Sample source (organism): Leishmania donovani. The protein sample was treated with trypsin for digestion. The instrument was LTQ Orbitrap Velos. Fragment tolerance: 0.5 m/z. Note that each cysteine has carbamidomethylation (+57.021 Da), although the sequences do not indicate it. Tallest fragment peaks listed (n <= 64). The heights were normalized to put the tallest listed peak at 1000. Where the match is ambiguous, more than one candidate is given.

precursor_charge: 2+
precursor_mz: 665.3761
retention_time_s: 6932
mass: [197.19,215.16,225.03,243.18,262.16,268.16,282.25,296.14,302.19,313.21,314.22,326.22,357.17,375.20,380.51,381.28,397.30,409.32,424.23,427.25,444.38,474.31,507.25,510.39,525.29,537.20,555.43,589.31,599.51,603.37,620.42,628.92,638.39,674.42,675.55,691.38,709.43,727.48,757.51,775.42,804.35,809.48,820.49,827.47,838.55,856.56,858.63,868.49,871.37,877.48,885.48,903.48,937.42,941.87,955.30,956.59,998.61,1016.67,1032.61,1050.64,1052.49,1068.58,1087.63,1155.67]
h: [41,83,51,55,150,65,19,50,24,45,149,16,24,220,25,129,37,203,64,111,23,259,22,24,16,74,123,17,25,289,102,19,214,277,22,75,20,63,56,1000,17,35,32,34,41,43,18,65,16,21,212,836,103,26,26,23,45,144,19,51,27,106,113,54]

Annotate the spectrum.
y2 +SR = 262.16, y3 +I = 375.20, y4 +V = 474.31, y5 +E = 603.37, y6 +A = 674.42, y7 +T = 775.42, y8 +Q = 903.48, y9 +L = 1016.67, y10 +A = 1087.63, b2 +EL = 243.18, b3 +A = 314.22, b4 +L = 427.25, b5 +Q = 555.43, b7 +TA = 727.48, b8 +E = 856.56, b10 +VI = 1068.58, b11 +S = 1155.67, y3-H2O = 357.17, y7-H2O = 757.51, y8-H2O = 885.48, y9-H2O = 998.61, b3-H2O = 296.14, b4-H2O = 409.32, b6-H2O = 638.39, b7-H2O = 709.43, b8-H2O = 838.55, b9-H2O = 937.42, b10-H2O = 1050.64, a2 = 215.16, y6 isotope = 675.55

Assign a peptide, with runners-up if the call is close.
ELALQTAEVISR, confident

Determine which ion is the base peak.
m/z 775.42 is labelled y7, which refers to the last 7 residues (TAEVISR), charge 1+.